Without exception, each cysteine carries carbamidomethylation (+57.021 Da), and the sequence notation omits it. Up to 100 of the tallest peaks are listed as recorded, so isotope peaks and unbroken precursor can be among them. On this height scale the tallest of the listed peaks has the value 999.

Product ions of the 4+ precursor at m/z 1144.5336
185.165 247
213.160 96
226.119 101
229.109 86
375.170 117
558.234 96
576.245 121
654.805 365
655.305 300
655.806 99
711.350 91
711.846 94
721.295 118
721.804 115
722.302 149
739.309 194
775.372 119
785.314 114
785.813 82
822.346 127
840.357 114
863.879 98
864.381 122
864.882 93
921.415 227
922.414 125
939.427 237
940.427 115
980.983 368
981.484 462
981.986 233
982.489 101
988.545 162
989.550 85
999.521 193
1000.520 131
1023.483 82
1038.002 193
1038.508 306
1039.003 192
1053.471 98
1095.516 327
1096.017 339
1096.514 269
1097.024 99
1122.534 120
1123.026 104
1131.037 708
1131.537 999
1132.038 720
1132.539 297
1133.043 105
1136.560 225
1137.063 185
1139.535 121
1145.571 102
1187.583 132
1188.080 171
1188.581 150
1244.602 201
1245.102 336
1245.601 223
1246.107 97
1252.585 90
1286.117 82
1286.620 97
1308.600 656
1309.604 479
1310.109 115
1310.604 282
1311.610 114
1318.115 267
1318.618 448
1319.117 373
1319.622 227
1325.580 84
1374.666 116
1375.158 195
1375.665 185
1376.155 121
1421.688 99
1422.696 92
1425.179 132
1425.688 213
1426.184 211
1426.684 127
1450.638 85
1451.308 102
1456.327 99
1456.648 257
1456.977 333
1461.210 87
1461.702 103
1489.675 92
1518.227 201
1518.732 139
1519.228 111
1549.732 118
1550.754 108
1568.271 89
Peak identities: 1023.483: y8; 1308.600: y11 +PGM; 654.805: y11^2; 1421.688: y12 +L; 711.350: y12^2; 1549.732: y13 +Q; 775.372: y13^2; 980.983: y17^2; 1038.002: y18^2 +N; 1095.516: y19^2 +D; 1131.037: y20^2 +A; 1187.583: y21^2 +I; 1244.602: y22^2 +N; 1318.115: y23^2 +M(ox); 1374.666: y24^2 +L; 1425.179: y25^2 +T; 576.245: b6; 739.309: b7 +Y; 840.357: b8 +T; 939.427: b9 +V; 1053.471: b10 +N; 1122.534: y20-NH3^2; 1286.117: y23-CH4SO^2; 558.234: b6-H2O; 721.295: b7-H2O; 822.346: b8-H2O; 921.415: b9-H2O; 375.170: QM(ox)V internal; 655.305: y11^2 13C; 655.806: y11^2 13C2; 711.846: y12^2 13C; 922.414: b9-H2O 13C; 940.427: b9 13C; 981.484: y17^2 13C; 981.986: y17^2 13C2; 982.489: y17^2 13C3; 1038.508: y18^2 13C; 1039.003: y18^2 13C2; 1096.017: y19^2 13C; 1096.514: y19^2 13C2; 1097.024: y19^2 13C3; 1123.026: y20-NH3^2 13C; 1131.537: y20^2 13C; 1132.038: y20^2 13C2; 1132.539: y20^2 13C3; 1188.080: y21^2 13C; 1188.581: y21^2 13C2; 1245.102: y22^2 13C; 1245.601: y22^2 13C2; 1246.107: y22^2 13C3; 1286.620: y23-CH4SO^2 13C; 1309.604: y11 13C; 1310.604: y11 13C2; 1311.610: y11 13C3; 1318.618: y23^2 13C; 1319.117: y23^2 13C2; 1319.622: y23^2 13C3; 1375.158: y24^2 13C; 1375.665: y24^2 13C2; 1376.155: y24^2 13C3; 1422.696: y12 13C; 1425.688: y25^2 13C; 1426.184: y25^2 13C2; 1426.684: y25^2 13C3; 1550.754: y13 13C
Possible identities:
* MGGTTQYTVNNQM(ox)VNATLM(ox)NIADNPTNVQLPGMYNKEENAR, probability 0.99
Formula: C189H304N56O68S4 | Error: +2.6 ppm | Matched intensity: 76% | Bond coverage: 18 of 40 | Protein match: Ribulose bisphosphate carboxylase/oxygenase activase, chloroplastic (RCA, P10896) | Stretches of unproven order: M1-Q6, N11-A16, P25-V28, P31-M33, Y34-R41

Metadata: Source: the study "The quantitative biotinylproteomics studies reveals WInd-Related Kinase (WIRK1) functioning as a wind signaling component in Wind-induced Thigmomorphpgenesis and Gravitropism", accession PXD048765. Sample source (organism): Arabidopsis thaliana. Recorded for this sample: material: aerial parts; treatment: wind 4 m/s for 5 min; genotype: MKK2-TurboID transgenic. The measurements were made on Orbitrap Fusion Lumos.